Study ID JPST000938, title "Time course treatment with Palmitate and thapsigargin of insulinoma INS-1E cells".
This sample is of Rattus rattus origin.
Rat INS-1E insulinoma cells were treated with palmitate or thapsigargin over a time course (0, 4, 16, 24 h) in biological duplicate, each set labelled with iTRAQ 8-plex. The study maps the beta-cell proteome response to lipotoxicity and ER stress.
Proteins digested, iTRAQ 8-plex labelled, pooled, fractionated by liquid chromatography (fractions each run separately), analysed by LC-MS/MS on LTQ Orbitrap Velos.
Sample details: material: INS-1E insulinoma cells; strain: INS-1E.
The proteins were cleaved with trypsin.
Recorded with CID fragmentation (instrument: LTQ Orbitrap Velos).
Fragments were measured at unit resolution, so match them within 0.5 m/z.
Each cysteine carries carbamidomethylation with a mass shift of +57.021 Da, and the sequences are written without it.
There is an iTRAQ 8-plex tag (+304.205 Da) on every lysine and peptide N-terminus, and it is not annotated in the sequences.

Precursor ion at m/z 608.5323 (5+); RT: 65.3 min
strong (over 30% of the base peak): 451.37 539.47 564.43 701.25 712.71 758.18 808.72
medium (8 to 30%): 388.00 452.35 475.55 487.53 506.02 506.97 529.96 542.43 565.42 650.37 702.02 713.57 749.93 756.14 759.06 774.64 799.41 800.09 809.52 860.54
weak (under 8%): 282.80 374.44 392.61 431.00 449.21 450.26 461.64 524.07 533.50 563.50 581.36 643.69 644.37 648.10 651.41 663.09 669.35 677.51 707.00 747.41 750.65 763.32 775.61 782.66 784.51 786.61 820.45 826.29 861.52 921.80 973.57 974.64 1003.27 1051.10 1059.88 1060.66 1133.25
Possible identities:
* RFGYDDDLDLTPEYLFPLLK (99%)
Elemental formula: C129[13C]14H216N30[15N]2O40 | Share of listed intensity explained: 50% | Bond coverage: 9 of 19 | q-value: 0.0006 | Protein match: Mitochondrial Rho GTPase (Rhot1, A1L1L6) | Location: 286-305 | Precursor neutral mass: 3037.625 Da
Interpreted peaks: 388.00 y4^2, 451.37 y1, 452.35 y1 M+1, 529.96 b6^2, 564.43 y2, 565.42 y2 M+1, 677.51 y3, 701.25 b9^2, 712.71 y9^2, 758.18 b10^2, 774.64 y4, 775.61 y4 M+1, 799.41 b11-H2O^2, 808.72 b11^2, 1003.27 b14^2, 1133.25 b16^2